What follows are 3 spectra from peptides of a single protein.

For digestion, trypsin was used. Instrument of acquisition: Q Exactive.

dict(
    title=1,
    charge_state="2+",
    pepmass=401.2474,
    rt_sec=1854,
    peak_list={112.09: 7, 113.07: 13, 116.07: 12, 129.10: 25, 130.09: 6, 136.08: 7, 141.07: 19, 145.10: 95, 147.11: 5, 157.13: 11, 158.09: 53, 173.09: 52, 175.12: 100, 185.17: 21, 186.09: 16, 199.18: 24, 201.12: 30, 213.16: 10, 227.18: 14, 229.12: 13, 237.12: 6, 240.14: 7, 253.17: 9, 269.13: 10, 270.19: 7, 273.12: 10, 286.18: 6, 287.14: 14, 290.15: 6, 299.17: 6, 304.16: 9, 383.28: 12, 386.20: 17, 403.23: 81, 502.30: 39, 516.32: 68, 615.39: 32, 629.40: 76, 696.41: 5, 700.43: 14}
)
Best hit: TALIVER
Confidence: 99%
Annotation: 112.09 is imm. R-NH3, 145.10 is a2, 158.09 is y1-NH3, 173.09 is b2, 175.12 is y1, 185.17 is internal IV-CO, 199.18 is internal LI-CO, 201.12 is internal VE-CO, 213.16 is internal IV, 227.18 is internal LI, 229.12 is internal VE, 286.18 is b3, 287.14 is y2-NH3, 304.16 is y2, 386.20 is y3-NH3, 403.23 is y3, 516.32 is y4, 629.40 is y5, 700.43 is y6

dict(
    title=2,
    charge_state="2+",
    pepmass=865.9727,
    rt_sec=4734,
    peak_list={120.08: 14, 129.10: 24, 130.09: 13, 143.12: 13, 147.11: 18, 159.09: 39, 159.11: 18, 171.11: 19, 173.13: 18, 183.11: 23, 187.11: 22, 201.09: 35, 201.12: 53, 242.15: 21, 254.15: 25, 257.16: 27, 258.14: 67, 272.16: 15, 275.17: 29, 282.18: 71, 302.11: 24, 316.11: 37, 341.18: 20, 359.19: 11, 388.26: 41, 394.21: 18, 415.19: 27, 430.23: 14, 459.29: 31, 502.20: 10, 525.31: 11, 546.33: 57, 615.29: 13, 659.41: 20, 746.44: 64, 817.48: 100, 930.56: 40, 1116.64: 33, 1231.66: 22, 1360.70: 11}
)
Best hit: LSVAEDWIASLSALQK
Confidence: 99%
Annotation: 129.10 is y1-H2O, 130.09 is y1-NH3, 143.12 is internal VA-CO, 147.11 is y1, 159.09 is imm. W, 159.11 is internal SV-CO, 171.11 is internal VA, 173.13 is a2, 183.11 is b2-H2O, 187.11 is internal SV, 201.09 is internal AE, 201.12 is b2, 242.15 is internal LQ, 254.15 is internal IAS-H2O, 257.16 is y2-H2O, 258.14 is y2-NH3, 272.16 is internal IAS, 275.17 is y2, 282.18 is b3-H2O, 302.11 is internal DW, 316.11 is internal AED, 359.19 is internal ASLS, 388.26 is y3, 459.29 is y4, 546.33 is y5, 615.29 is b6, 659.41 is y6, 746.44 is y7, 817.48 is y8, 930.56 is y9, 1116.64 is y10, 1231.66 is y11, 1360.70 is y12

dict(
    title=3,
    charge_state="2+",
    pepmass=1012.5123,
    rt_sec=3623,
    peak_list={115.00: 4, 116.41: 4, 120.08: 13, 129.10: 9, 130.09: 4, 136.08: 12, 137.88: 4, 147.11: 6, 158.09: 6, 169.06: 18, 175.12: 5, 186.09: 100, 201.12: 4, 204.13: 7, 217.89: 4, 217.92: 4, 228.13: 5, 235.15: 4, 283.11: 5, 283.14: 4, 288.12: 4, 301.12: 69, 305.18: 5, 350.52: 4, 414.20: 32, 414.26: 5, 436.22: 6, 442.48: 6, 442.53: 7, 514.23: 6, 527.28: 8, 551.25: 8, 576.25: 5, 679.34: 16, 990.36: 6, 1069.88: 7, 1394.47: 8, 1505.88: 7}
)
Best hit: NADIIMTADLSSIKDMTGK
Confidence: 99%
Annotation: 129.10 is y1-H2O, 130.09 is y1-NH3, 147.11 is y1, 158.09 is a2, 169.06 is b2-NH3, 186.09 is b2, 201.12 is internal LS, 204.13 is y2, 283.11 is b3-H2O, 288.12 is internal TAD, 301.12 is b3, 305.18 is y3, 414.20 is b4, 436.22 is y4, 527.28 is b5, 551.25 is y5, 679.34 is y6

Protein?
Paraslipin (FUT82_15250, A0A0B7GXI6, Treponema phagedenis).

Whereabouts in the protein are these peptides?
TALIVER (37-43), LSVAEDWIASLSALQK (268-283), NADIIMTADLSSIKDMTGK (284-302).

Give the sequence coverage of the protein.
The protein has 315 residues and they cover 42 of them (13%).